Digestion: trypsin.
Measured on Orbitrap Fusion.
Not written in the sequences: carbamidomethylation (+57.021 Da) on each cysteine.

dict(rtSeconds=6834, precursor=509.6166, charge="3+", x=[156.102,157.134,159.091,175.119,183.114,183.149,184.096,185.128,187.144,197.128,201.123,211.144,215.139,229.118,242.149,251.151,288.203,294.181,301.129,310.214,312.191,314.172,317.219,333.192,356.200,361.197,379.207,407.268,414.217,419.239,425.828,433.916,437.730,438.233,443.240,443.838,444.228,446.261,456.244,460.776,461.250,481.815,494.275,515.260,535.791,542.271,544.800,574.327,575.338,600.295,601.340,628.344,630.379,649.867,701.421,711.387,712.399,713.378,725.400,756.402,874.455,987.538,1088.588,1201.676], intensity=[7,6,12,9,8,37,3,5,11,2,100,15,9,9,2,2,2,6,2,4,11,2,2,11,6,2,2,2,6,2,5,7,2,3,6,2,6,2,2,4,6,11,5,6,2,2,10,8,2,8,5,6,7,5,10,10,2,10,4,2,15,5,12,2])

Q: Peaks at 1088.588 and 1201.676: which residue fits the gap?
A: They sit 113.088 apart, and that matches leucine or isoleucine (L/I) (residue mass 113.084).

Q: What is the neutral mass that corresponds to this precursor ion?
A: Mass (neutral) 1525.828 Da, computed as (m/z − 1.00728) × 3.

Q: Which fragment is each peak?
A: 201.12 -> a2; 183.15 -> LP-28 internal; 211.14 -> LP internal; 874.46 -> y6; 1088.59 -> y8; 159.09 -> W immonium; 187.14 -> LT-28 internal; 312.19 -> PLT internal; 333.19 -> y2; 711.39 -> y5; 544.80 -> y8^2; 215.14 -> LT internal; 229.12 -> b2; 574.33 -> y4; 294.18 -> PLT-18 internal; 356.20 -> y5^2; 461.25 -> y3; 443.24 -> y3-18; 444.23 -> y3-17; 515.26 -> TLYH internal; 601.34 -> y9^2; 987.54 -> y7; 494.28 -> y7^2; 649.87 -> y10^2; 725.40 -> PLTLYH internal; 438.23 -> y6^2 13C; 437.73 -> y6^2; 379.21 -> HIQ internal; 197.13 -> LT-18 internal; 251.15 -> HI internal; 301.13 -> YH internal; 542.27 -> YHIQ internal; 1201.68 -> y9; 535.79 -> y8-18^2; 242.15 -> IQ internal

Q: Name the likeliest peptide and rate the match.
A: DLPLTLYHIQWK
Reliability: 0.99

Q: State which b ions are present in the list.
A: b2.

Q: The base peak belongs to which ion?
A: m/z: 201.123 | Ion: a2 | Description: the first 2 residues (DL), charge 1+, minus CO

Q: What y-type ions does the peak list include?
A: y2, y3, y4, y5, y6, y7, y8, y9 and y10.